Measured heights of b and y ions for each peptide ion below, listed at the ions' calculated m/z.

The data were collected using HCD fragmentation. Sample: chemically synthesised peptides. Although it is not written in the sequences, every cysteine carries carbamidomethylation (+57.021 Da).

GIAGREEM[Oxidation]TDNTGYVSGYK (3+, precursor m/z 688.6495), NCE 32
147.113 280 y1
171.113 806 b2
242.150 123 b3
310.176 158 y2
367.198 333 y3
430.700 35 b8^2
454.230 824 y4
538.737 35 b10^2
553.298 421 y5
584.315 70 b6
595.759 53 b11^2
646.283 70 b12^2
713.358 298 b7
716.361 263 y6
773.383 999 y7
860.393 193 b8
874.430 368 y8
911.899 210 y16^2
947.418 981 y17^2
961.441 70 b9
988.473 456 y9
1076.468 193 b10
1103.500 158 y10
1190.511 70 b11
1204.548 88 y11

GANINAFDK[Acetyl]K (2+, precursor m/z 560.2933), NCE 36
129.066 330 b2
147.113 100 y1
243.109 629 b3
317.218 999 y2
356.193 60 b4
432.245 400 y3
579.314 390 y4
650.351 470 y5
764.394 679 y6
877.478 140 y7
991.521 30 y8

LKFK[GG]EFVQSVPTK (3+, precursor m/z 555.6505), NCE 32
147.113 150 y1
242.186 120 b2
248.160 100 y2
345.213 999 y3
379.724 10 y7^2
389.255 50 b3
444.282 70 y4
453.258 10 y8^2
454.255 30 b6^2
503.790 10 b7^2
531.314 250 y5
631.393 30 b4
659.372 310 y6
758.441 90 y7
760.435 110 b5
905.509 20 y8
907.504 130 b6
1006.572 30 b7
1034.552 20 y9

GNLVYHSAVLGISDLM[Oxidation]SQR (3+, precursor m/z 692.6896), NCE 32
172.072 150 b2
175.119 160 y1
285.156 120 b3
303.178 60 y2
325.668 70 y5^2
384.224 50 b4
390.210 310 y3
426.698 50 y7^2
471.246 30 b9^2
537.245 310 y4
547.287 40 b5
556.298 40 b11^2
650.329 300 y5
656.356 70 b13^2
684.346 150 b6
765.356 320 y6
770.412 90 b15^2
771.378 120 b7
842.416 300 b8
852.388 999 y7
896.457 30 y16^2
941.484 500 b9
965.472 90 y8
1022.494 370 y9
1054.568 180 b10
1111.589 539 b11
1135.578 80 y10
1224.674 30 b12

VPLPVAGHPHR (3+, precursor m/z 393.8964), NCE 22
175.119 20 y1
197.128 110 b2
205.119 20 y3^2
310.213 30 b3
337.678 30 y6^2
386.229 10 b8^2
387.212 30 y7^2
409.231 90 y3
435.738 999 y8^2
492.280 200 y9^2
540.807 220 y10^2
603.311 20 y5
674.348 50 y6
773.417 10 y7
870.469 40 y8

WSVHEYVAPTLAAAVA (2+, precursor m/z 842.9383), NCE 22
189.123 40 y2
260.160 20 y3
331.198 20 y4
585.783 30 b10^2
642.325 140 b11^2
677.843 639 b12^2
713.362 989 b13^2
748.880 999 b14^2
798.414 270 b15^2
802.352 10 b6
901.420 70 b7
972.457 130 b8
1170.558 20 b10
1283.642 30 b11
1354.679 30 b12
1425.716 30 b13
1496.753 30 b14

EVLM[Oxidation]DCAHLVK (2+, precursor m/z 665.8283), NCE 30
147.113 579 y1
229.118 609 b2
246.181 340 y2
342.202 110 b3
359.265 250 y3
495.231 410 y8^2
496.324 230 y4
551.773 999 y9^2
567.361 160 y5
601.307 110 y10^2
727.392 340 y6
842.419 739 y7
972.391 120 b8
989.454 629 y8
1085.475 110 b9
1102.538 549 y9
1184.544 80 b10